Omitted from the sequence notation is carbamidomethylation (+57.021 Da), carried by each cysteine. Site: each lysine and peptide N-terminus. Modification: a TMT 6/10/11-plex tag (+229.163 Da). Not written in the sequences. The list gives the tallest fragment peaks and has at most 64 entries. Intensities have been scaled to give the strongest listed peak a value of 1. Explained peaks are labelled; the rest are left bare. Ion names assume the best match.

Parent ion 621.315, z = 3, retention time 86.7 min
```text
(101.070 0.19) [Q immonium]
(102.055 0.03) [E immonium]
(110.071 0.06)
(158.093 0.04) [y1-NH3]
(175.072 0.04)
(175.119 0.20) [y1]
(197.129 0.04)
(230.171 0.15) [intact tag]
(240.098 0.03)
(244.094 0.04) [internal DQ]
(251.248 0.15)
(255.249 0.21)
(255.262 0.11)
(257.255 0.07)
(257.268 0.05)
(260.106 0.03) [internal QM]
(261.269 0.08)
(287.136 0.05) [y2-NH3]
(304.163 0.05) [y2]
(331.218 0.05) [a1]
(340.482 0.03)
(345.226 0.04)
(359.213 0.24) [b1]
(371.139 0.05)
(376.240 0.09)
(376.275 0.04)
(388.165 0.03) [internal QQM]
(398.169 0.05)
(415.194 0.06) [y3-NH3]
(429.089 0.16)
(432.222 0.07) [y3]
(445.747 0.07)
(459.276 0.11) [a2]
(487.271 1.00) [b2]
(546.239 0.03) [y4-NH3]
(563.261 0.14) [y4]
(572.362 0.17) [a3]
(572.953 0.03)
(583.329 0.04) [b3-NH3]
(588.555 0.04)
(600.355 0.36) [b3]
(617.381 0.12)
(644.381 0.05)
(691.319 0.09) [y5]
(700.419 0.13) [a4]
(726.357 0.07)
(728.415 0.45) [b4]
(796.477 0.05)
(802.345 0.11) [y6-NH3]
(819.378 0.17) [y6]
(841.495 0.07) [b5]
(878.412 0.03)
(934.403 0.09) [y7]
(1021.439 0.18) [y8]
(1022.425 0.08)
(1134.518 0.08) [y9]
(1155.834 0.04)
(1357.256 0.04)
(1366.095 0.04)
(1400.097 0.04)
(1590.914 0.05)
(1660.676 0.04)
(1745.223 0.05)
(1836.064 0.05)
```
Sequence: EQLQLSDQQMQER [high]
Chemical formula: C73[13C]4H129N22[15N]O28S | Calculated monoisotopic mass: 1860.9203 Da | Matched intensity: 67% | Bond coverage: 12 of 12 | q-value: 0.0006 | Protein: von Willebrand factor A domain-containing protein 8 (A0A3Q2E0A9) | Position in protein: 476-488 | Measured neutral mass: 1860.923 Da | Order taken from the database: none

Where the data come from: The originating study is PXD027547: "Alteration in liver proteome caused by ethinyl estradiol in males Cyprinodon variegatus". Organism(s): Cyprinodon variegatus. Conditions of this sample: run type: fraction series; material: liver; sex: male; TMT mix: 5 ethinyl estradiol 100 ng/L pools and 5 solvent control (DMSO) pools; time: 7 days exposure. The proteins had been digested by trypsin. Data acquired on LTQ Orbitrap Elite.